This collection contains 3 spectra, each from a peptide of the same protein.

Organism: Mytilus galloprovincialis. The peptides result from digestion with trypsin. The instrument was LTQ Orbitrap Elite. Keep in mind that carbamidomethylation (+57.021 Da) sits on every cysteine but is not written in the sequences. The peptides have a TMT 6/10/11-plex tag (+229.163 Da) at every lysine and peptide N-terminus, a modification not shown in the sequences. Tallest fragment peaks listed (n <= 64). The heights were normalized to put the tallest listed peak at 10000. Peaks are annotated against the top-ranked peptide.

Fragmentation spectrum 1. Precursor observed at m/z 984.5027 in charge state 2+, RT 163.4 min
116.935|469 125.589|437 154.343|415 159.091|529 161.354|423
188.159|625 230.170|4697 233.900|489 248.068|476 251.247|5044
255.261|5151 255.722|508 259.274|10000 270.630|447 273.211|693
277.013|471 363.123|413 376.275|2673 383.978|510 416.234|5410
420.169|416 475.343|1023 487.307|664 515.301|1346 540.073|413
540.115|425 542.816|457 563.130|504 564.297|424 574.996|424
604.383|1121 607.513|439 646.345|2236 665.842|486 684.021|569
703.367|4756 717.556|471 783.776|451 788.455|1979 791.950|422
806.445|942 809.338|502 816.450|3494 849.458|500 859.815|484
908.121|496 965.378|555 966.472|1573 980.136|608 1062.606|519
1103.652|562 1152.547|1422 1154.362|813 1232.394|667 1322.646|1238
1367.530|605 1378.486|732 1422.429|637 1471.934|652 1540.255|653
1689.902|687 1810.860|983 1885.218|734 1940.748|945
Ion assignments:
ion	m/z
b2	416.234
b5	703.367
cleaved tag	230.170
b6	816.450
y1	376.275
b4	646.345
a6	788.455
y6	966.472
y7	1152.547
b3	515.301
y9	1322.646
y3	604.383
y2	475.343
y5	806.445
a1	273.211
a3	487.307
imm W	159.091
Peptide: ADVMGIWCSDEVK
Match probability: 99%

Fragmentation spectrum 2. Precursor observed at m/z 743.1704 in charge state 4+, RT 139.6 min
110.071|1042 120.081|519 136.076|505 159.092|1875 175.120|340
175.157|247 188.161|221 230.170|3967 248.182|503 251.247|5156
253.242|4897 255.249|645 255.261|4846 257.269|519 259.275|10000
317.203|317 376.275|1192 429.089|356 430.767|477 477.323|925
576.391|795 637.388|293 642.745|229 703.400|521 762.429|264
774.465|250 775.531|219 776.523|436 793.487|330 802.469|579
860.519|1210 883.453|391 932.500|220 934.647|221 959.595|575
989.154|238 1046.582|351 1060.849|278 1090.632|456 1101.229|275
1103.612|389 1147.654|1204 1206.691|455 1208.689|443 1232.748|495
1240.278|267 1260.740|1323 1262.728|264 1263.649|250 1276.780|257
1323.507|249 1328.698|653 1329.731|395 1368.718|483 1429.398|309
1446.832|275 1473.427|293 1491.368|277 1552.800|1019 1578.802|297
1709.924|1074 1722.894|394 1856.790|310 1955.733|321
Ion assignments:
ion	m/z
cleaved tag	230.170
imm W	159.092
b8	1260.740
b4	860.519
b7	1147.654
y1	376.275
y10	1709.924
y2	477.323
y3	576.391
b5	959.595
a8	1232.748
b4^2	430.767
b6	1090.632
y14-H2O^2	1046.582
b1	317.203
b9	1446.832
y9^2	762.429
y7	1276.780
Peptide: SKADVMGIWCSDEVKVTK
Match probability: 99%

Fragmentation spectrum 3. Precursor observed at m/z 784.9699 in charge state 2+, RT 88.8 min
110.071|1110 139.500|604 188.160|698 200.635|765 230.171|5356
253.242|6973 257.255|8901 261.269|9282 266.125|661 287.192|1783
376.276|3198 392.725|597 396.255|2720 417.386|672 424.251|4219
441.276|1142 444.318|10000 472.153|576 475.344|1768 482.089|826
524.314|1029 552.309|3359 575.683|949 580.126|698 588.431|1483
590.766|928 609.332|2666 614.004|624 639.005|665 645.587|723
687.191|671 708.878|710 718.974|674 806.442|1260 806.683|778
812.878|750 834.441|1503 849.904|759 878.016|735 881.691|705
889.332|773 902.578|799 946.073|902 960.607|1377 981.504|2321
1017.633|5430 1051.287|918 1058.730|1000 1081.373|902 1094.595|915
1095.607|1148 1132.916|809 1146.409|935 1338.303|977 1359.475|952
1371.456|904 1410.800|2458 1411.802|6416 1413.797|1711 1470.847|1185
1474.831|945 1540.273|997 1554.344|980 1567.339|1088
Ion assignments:
ion	m/z
y8	1017.633
cleaved tag	230.171
b2	424.251
b3	552.309
y1	376.276
a2	396.255
b4	609.332
b8	981.504
b1	287.192
y2	475.344
b7	834.441
y3	588.431
y7	960.607
a7	806.442
b9+i	1095.607
imm H	110.071
a3	524.314
b9	1094.595
Peptide: GHQGPGAFLVK
Match probability: 99%

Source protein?
Leucyl aminopeptidase (MGAL_10B063438, A0A8B6EFR5).

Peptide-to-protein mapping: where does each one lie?
SKADVMGIWCSDEVKVTK (150-167), ADVMGIWCSDEVK (152-164), GHQGPGAFLVK (458-468).

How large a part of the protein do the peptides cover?
29 of 518 residues; coverage 6%.